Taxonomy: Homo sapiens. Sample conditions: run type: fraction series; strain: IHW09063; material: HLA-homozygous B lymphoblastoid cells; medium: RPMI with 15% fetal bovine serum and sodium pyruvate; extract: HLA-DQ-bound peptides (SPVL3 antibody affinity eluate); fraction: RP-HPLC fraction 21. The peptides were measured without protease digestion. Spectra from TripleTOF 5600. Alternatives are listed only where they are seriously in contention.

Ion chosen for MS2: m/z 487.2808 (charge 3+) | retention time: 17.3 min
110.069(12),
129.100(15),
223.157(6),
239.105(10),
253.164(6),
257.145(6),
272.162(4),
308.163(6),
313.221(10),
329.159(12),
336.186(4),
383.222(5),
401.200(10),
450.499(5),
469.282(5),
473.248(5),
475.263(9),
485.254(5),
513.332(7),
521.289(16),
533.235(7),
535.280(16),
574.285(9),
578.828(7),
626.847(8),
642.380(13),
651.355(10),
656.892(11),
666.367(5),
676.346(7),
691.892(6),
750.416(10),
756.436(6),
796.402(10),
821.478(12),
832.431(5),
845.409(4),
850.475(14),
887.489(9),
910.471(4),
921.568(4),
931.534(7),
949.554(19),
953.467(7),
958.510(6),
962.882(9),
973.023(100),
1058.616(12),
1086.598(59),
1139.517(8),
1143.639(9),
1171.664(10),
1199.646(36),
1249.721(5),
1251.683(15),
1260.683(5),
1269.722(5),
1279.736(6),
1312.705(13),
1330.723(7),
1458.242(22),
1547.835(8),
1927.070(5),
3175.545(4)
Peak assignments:
  110.07 imm. H
  272.16 int AIS
  313.22 b3
  383.22 b4-NH3
  475.26 b9^2+
  513.33 b5
  535.28 b10-NH3^2+
  642.38 b6
  656.89 b12^2+
  666.37 y12^2+
  850.48 b8
  931.53 b9-H2O
  949.55 b9
  1058.62 a10
  1086.60 b10
  1260.68 y11
Sequence: KAISLEHAVHIIE
Reliability: 99%
Mods: none
Calculated mass: 1458.8195 Da
Precursor error: +0.8 ppm
Bonds covered: 9 of 12
Protein: Semaphorin-4D (SEMA4D, Q92854)
Protein's organism: Homo sapiens
Measured neutral mass: 1458.821 Da
Order taken from the database: S4-L5, H7-A8